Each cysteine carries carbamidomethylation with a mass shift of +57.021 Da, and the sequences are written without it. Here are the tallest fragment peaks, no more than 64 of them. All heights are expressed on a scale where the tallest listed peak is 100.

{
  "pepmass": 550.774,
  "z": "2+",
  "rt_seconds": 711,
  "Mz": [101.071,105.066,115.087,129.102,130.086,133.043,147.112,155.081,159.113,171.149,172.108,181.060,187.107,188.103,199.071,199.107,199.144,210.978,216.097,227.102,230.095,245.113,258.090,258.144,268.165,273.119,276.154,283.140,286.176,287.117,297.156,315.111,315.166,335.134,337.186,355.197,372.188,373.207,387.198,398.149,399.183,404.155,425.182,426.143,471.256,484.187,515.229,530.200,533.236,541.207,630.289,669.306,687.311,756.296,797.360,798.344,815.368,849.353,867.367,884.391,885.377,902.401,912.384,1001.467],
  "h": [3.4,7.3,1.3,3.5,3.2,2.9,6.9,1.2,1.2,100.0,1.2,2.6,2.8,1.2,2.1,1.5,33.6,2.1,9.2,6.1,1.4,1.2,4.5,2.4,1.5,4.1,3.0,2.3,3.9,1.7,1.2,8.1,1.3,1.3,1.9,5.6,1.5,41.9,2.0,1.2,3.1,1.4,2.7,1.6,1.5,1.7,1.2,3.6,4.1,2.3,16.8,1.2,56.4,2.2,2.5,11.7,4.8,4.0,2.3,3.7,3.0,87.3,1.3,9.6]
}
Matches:
  VVSQGPCPEK	0.99
Chemical formula: C46H77N13O16S
Theoretical neutral mass: 1099.5332 Da
Bond coverage: 9 of 9
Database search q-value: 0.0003
Source protein: Neurogenic locus notch homolog protein 1-like isoform X1 (LOC116305499, A0A6P8IW82)
Protein positions: 1677-1686
Precursor neutral mass: 1099.533 Da
Order not fixed by the main ion series: none
Assignments: 147.112: y1 | 276.154: y2 | 373.207: y3 | 533.236: y4 | 630.289: y5 | 687.311: y6 | 815.368: y7 | 902.401: y8 | 1001.467: y9 | 199.144: b2 | 286.176: b3 | 471.256: b5 | 129.102: y1-18 | 130.086: y1-17 | 258.144: y2-18 | 355.197: y3-18 | 515.229: y4-18 | 669.306: y6-18 | 797.360: y7-18 | 798.344: y7-17 | 399.183: y7-18^2 | 884.391: y8-18 | 885.377: y8-17 | 268.165: b3-18 | 171.149: a2 | 155.081: int GP | 159.113: int VS-28 | 187.107: int VS | 188.103: int SQ-28 | 199.107: int PE-28 | 216.097: int SQ | 227.102: int PE | 230.095: int PC-28 | 258.090: int PC | 273.119: int SQG | 283.140: int QGP | 297.156: int VSQ-18 | 315.111: int GPC | 315.166: int VSQ | 372.188: int VSQG | 484.187: int PCPE | 101.071: immonium Q | 133.043: immonium C(cam)

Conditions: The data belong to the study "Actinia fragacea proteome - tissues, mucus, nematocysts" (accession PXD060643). Taxonomy: Actinia fragacea. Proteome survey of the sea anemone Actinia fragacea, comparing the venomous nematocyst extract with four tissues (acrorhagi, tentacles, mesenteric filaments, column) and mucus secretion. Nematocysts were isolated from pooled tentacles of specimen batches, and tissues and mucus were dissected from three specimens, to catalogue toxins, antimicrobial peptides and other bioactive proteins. Peptides were generated by digestion with trypsin. Note that the instrument was Q Exactive HF.